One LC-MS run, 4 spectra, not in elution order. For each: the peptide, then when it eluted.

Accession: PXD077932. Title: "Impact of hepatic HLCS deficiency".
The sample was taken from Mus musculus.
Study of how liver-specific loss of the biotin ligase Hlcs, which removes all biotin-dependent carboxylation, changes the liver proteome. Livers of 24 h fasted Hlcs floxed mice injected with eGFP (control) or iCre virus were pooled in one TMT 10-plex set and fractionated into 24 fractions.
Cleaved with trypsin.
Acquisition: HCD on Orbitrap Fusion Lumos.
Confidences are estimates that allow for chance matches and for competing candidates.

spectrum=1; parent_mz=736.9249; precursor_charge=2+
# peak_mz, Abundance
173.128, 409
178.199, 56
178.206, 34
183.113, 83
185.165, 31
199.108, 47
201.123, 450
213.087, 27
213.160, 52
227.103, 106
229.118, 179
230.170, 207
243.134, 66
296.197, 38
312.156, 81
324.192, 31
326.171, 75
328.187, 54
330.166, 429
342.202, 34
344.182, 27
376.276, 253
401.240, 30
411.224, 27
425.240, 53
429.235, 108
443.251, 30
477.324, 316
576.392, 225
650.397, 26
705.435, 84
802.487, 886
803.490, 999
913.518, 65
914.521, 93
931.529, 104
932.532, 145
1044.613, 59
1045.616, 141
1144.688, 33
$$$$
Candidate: TVEVLEPEVTK(tmt)
Assignment confidence: 99%
Ion assignments: 173.128 (a2); 183.113 (b2-H2O); 185.165 (internal VL-CO); 199.108 (internal EP-CO); 201.123 (b2); 213.160 (internal VL); 227.103 (internal EP); 229.118 (internal VE); 230.170 (whole tag); 243.134 (internal LE); 312.156 (b3-H2O); 324.192 (internal EVL-H2O); 326.171 (internal PEV); 328.187 (internal VEV); 330.166 (b3); 342.202 (internal EVL); 376.276 (y1); 401.240 (a4); 411.224 (b4-H2O); 429.235 (b4); 477.324 (y2); 576.392 (y3); 705.435 (y4); 802.487 (y5); 913.518 (y6-H2O); 931.529 (y6); 1044.613 (y7)
Elution time: 50.1 minutes

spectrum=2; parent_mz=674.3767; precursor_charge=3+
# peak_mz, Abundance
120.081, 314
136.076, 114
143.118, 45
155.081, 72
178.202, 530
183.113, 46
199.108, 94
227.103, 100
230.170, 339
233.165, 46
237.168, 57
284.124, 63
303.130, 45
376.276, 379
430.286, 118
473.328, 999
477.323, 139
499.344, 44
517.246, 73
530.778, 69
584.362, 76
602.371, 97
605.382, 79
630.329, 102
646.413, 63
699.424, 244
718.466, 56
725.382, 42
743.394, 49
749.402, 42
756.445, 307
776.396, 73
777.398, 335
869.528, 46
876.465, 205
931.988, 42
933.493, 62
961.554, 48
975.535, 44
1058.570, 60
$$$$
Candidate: STGGILDVYVFLGPEPK(tmt)
Assignment confidence: 99%
Ion assignments: 120.081 (imm(F)); 136.076 (imm(Y)); 155.081 (internal GP); 199.108 (internal PE-CO); 227.103 (internal PE); 230.170 (whole tag); 237.168 (y2 2+); 284.124 (internal GPE); 303.130 (b4); 376.276 (y1); 473.328 (y2); 584.362 (y3-H2O); 602.371 (y3); 699.424 (y4); 725.382 (b8-H2O); 743.394 (b8); 756.445 (y5); 869.528 (y6)
Elution time: 74.5 minutes

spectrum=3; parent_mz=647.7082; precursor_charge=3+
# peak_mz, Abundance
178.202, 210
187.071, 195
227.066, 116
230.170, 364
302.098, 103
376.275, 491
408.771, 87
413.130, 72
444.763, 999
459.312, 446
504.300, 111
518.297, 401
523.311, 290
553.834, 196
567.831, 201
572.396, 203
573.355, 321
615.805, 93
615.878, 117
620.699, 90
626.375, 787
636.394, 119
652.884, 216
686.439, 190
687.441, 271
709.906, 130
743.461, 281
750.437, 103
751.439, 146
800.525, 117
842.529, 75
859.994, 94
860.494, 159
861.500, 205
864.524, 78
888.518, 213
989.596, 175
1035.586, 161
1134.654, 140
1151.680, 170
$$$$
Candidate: (tmt)-K(tmt)GEDFVK(ac)NM(ox)K(tmt)
Assignment confidence: 90%
Ion assignments: 230.170 (whole tag); 302.098 (internal GED); 376.275 (y1); 444.763 (b4 2+); 459.312 (y2-CH4SO); 518.297 (b5 2+); 523.311 (y2); 567.831 (b6 2+); 573.355 (y3-CH4SO); 626.375 (precursor-CH4SO 3+); 652.884 (b7 2+); 709.906 (b8 2+); 743.461 (y4-CH4SO); 842.529 (y5-CH4SO); 888.518 (b4); 989.596 (y6-CH4SO); 1035.586 (b5); 1134.654 (b6)
Elution time: 41.8 minutes

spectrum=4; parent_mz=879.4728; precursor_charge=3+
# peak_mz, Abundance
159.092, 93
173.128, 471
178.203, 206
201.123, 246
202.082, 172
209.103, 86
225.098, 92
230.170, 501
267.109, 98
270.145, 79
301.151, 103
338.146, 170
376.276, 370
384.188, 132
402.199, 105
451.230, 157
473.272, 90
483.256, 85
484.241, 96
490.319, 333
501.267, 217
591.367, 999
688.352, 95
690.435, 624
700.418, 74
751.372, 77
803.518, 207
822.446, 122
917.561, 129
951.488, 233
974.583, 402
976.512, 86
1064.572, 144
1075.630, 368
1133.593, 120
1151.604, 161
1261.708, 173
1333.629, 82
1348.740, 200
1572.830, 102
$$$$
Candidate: SLSNVIAHEISHSWTGNLVTNK(tmt)
Assignment confidence: 99%
Ion assignments: 159.092 (imm(W)); 173.128 (a2); 201.123 (b2); 202.082 (internal SN); 209.103 (internal AH); 225.098 (internal SH); 230.170 (whole tag); 267.109 (internal HE); 270.145 (b3-H2O); 301.151 (internal SNV); 338.146 (internal AHE); 376.276 (y1); 384.188 (b4-H2O); 402.199 (b4); 451.230 (internal IAHE); 473.272 (a5); 483.256 (b5-H2O); 484.241 (b5-NH3); 490.319 (y2); 501.267 (b5); 591.367 (y3); 688.352 (b13 2+); 690.435 (y4); 803.518 (y5); 822.446 (b8); 917.561 (y6); 951.488 (b9); 974.583 (y7); 976.512 (y15 2+); 1064.572 (b10); 1075.630 (y8); 1133.593 (b11-H2O); 1151.604 (b11); 1261.708 (y9); 1348.740 (y10); 1572.830 (y12)
Elution time: 65.2 minutes